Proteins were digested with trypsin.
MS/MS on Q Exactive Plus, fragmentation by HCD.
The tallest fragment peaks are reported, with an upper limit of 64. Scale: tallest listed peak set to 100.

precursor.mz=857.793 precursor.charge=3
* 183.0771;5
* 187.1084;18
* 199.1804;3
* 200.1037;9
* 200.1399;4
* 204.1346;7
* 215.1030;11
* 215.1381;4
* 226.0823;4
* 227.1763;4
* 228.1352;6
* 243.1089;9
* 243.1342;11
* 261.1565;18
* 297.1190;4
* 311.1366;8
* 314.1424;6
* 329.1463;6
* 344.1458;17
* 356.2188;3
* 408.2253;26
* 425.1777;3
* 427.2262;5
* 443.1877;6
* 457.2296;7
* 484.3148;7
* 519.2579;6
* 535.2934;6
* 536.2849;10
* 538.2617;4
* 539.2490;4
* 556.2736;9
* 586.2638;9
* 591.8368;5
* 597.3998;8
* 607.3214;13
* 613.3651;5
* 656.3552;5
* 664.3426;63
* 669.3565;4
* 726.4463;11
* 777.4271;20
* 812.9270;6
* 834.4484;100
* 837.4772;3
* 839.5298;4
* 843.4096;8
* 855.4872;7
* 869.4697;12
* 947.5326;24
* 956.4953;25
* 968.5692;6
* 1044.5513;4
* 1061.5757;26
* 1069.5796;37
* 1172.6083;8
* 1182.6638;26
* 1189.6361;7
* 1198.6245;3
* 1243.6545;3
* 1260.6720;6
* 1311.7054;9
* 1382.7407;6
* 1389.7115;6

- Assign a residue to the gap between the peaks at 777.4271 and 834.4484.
  The distance between the peaks is 57.0213, which fits the residue mass of glycine (G), 57.0215.

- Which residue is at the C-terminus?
  Lysine (K)

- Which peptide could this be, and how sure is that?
  DVELEKELLIEAQNLGLGAQFGGK, 0.99

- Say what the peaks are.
  834.4484: y9
664.3426: y7
1069.5796: b9
1182.6638: b10
408.2253: y4
1061.5757: y11
956.4953: b8
947.5326: y10
777.4271: y8
187.1084: a2
261.1565: y3
344.1458: b3
607.3214: y6
869.4697: b15²⁺
215.1030: b2
243.1342: EL internal
536.2849: y5
1311.7054: b11
243.1089: QN internal
200.1037: AQ internal
843.4096: b7
1172.6083: y12-NH3
311.1366: EAQ-H2O internal
484.3148: KELL internal
457.2296: b4
1189.6361: y12
204.1346: y2
1382.7407: b12
519.2579: y5-NH3
1260.6720: y13
1389.7115: y14
812.9270: b14²⁺
228.1352: NL internal
535.2934: b9²⁺
443.1877: EAQN internal
329.1463: EAQ internal
591.8368: b10²⁺
656.3552: b11²⁺
1044.5513: y11-NH3
200.1399: NL-CO internal
227.1763: LL internal
215.1381: EL-CO internal
356.2188: ELL internal
1243.6545: y13-NH3
199.1804: LL-CO internal

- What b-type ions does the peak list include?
  b2, b3, b4, b7, b8, b9, b10, b11, b12, b14 and b15.

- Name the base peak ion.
  It is y9 at m/z 834.4484: the last 9 residues (GLGAQFGGK), charge 1+.

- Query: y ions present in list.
  y2, y3, y4, y5, y6, y7, y8, y9, y10, y11, y12, y13 and y14.

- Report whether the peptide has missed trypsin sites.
  It contains 1, located after K6.